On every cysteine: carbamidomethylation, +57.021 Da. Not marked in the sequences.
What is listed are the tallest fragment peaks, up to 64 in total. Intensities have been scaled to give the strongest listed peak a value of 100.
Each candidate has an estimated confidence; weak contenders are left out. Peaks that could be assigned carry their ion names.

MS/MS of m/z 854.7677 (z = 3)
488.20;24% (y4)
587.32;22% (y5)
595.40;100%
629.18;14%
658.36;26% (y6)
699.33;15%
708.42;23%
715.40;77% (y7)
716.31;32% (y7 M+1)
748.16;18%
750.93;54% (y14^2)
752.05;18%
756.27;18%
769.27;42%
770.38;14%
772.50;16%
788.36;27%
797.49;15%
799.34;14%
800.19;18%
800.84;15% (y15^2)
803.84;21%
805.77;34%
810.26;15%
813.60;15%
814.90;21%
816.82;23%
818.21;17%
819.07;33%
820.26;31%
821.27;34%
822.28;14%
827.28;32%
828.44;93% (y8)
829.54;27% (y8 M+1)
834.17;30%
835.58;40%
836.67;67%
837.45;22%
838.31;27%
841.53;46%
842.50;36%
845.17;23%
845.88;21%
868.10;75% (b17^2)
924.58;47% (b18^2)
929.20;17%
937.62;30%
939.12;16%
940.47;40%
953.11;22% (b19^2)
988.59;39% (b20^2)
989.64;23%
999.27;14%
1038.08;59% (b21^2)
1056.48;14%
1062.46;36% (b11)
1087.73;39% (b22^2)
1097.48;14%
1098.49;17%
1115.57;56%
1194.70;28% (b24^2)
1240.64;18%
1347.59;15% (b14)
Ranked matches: {"ITDEFTGAGAVGEVCQVIGAVVDVR": "90%"}
Modifications: only the fixed ones; Elemental formula: C110H180N30O38S; Calculated monoisotopic mass: 2561.2796 Da; Precursor mass error: +0.7 ppm; Cleavages seen: 10 of 24; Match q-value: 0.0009; Order not fixed by the main ion series: I1-A10, G12-V14, C15-V17, D23-V24

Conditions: The peptides come from proteins digested with trypsin. The data were collected using CID fragmentation. Fragment m/z values are accurate only to about 0.5.